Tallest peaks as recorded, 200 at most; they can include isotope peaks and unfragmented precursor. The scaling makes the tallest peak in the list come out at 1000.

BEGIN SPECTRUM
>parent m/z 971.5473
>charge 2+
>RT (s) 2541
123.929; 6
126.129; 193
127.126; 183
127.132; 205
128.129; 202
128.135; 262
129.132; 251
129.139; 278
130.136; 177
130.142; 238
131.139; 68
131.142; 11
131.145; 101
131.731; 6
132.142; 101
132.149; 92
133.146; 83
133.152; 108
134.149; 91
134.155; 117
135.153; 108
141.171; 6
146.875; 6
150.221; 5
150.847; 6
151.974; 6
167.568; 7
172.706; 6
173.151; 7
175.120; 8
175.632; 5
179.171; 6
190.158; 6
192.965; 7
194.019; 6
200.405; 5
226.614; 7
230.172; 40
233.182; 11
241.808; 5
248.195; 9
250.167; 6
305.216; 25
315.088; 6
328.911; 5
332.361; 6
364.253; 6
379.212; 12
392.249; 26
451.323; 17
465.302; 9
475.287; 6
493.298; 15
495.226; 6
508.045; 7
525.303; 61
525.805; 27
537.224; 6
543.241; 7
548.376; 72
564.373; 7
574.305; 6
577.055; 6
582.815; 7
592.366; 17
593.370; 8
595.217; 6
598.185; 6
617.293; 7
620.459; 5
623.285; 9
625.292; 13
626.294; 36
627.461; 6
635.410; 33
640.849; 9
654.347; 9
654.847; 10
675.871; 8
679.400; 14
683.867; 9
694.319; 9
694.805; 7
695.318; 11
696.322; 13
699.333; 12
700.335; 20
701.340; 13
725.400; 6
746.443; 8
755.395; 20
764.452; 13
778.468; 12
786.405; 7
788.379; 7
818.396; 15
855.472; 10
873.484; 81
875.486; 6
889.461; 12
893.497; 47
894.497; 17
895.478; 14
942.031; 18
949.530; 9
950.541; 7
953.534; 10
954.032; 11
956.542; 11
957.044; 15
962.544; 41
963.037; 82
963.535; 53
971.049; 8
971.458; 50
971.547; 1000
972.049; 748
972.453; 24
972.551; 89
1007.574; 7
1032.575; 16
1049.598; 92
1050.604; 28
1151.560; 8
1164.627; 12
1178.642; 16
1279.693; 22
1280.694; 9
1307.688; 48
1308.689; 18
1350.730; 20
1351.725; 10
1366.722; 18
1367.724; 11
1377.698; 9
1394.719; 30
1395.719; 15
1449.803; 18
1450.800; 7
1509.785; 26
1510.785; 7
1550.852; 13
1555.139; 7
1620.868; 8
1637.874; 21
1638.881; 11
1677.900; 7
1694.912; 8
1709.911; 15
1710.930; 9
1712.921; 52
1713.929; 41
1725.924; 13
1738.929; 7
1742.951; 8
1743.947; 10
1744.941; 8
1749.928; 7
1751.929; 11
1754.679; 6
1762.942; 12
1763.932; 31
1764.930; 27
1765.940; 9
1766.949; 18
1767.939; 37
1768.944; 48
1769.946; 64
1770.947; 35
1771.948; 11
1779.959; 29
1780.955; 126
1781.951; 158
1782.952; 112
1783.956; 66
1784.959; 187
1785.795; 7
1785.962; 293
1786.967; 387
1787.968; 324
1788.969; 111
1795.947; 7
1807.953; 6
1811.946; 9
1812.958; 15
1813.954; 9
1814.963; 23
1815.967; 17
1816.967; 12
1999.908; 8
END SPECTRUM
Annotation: reporter ion at 126.129; reporter ion at 127.126; reporter ion at 127.132; reporter ion at 128.129; reporter ion at 128.135; reporter ion at 129.132; reporter ion at 129.139; reporter ion at 130.136; reporter ion at 130.142; reporter ion at 131.139; reporter ion at 131.142; reporter ion at 131.145; reporter ion at 132.142; reporter ion at 132.149; reporter ion at 133.146; reporter ion at 133.152; reporter ion at 134.149; reporter ion at 134.155; reporter ion at 135.153; tag ion at 305.216; a1 at 364.253; b1 at 392.249; y1 at 451.323; a2 at 465.302; b2-H2O at 475.287; b2 at 493.298; b7^2 at 525.303; b7^2 13C at 525.805; y2 at 548.376; a3 at 564.373; y7-NH3^2 at 574.305; y7^2 at 582.815; b3 at 592.366; b3 13C at 593.370; y3 at 635.410; b9^2 at 654.347; b9^2 13C at 654.847; y9^2 at 675.871; b4 at 679.400; y10^2 at 725.400; y4-H2O at 746.443; y4 at 764.452; b5 at 778.468; b6-H2O at 875.486; b6 at 893.497; b6 13C at 894.497; prec-H2O^2 at 962.544; prec-NH3^2 at 963.037; prec-NH3^2 13C at 963.535; prec^2 at 971.547; prec^2 13C at 972.049; prec^2 13C2 at 972.551; b7-NH3 at 1032.575; b7 at 1049.598; b7 13C at 1050.604; y7 at 1164.627; b8 at 1178.642; a9 at 1279.693; a9 13C at 1280.694; b9 at 1307.688; b9 13C at 1308.689; y9 at 1350.730; y9 13C at 1351.725; a10 at 1366.722; a10 13C at 1367.724; b10-NH3 at 1377.698; b10 at 1394.719; b10 13C at 1395.719; y10 at 1449.803; y10 13C at 1450.800; y11 at 1550.852
Proposed peptide: (+304.21)-STVSVDREESPK(+304.21)
Estimated probability: 0.99
Other candidates: nothing close
PTMs: a TMTpro tag on the N-terminus and a TMTpro tag on K12 | Calculated mass: 1941.0664 Da | Matched intensity: 64% | Protein match: Solute carrier family 22 member 4 (Slc22a4, Q9Z306) | Protein positions: 536-547 | Neutral mass: 1941.080 Da | Order not fixed by the main ion series: none

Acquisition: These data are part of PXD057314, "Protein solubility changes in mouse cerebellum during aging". Material from Mus musculus was analysed. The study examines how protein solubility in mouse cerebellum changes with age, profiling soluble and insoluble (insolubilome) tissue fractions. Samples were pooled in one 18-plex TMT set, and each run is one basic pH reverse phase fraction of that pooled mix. Conditions of this sample: run type: fraction series; material: cerebellum; fraction: 54. The digestion used trypsin. Peptides were fragmented with HCD and the spectra were recorded on Orbitrap Exploris 480.